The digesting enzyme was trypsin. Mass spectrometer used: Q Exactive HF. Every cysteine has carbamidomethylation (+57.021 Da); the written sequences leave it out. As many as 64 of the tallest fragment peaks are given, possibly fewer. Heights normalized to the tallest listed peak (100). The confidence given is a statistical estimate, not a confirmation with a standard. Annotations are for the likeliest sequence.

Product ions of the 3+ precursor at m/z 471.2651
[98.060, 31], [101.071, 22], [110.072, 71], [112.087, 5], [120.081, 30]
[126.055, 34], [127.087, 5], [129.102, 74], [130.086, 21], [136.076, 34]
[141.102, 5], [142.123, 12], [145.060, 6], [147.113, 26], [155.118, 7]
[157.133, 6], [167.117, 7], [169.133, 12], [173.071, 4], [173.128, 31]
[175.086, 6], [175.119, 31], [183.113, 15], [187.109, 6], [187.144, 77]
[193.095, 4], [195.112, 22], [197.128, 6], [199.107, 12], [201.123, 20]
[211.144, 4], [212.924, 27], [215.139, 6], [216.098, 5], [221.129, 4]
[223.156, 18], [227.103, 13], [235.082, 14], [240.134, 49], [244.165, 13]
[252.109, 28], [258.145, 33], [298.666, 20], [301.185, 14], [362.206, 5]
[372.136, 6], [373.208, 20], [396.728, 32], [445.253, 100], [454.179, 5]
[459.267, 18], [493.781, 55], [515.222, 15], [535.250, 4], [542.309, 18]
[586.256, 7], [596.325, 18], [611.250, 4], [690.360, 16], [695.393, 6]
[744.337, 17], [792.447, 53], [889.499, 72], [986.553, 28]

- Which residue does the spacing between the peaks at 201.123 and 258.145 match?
  The step is 57.022; glycine (G) has residue mass 57.021 and matches it.

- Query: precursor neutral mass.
  Mass (neutral) 1410.773 Da, computed as (m/z − 1.00728) × 3.

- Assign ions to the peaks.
  175.119 [y1]; 459.267 [y4]; 596.325 [y5]; 298.666 [y5^2+]; 695.393 [y6]; 792.447 [y7]; 396.728 [y7^2+]; 889.499 [y8]; 445.253 [y8^2+]; 986.553 [y9]; 493.781 [y9^2+]; 542.309 [y10^2+]; 201.123 [b2]; 258.145 [b3]; 183.113 [b2-H2O]; 240.134 [b3-H2O]; 173.128 [a2]; 145.060 [int. SG]; 167.117 [int. PP-CO]; 169.133 [int. PV-CO]; 195.112 [int. PP]; 197.128 [int. PV]; 216.098 [int. SGA]; 110.072 [imm. H]; 112.087 [imm. R-NH3]

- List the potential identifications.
  LSGAPPPPVHAVNR
ID confidence: 0.99

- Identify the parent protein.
  Solute carrier family 23 member 2 (DPMN_062371, A0A9D4C9S1), residues 366 to 379 (not unique: other genes encoding it, 1).

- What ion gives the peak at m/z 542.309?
  mz=542.309; ion=y10^2+; description=the last 10 residues (PPPPVHAVNR), charge 2+

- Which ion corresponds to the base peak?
  The peak at m/z 445.253 is assigned to y8^2+, which represents the last 8 residues (PPVHAVNR), charge 2+.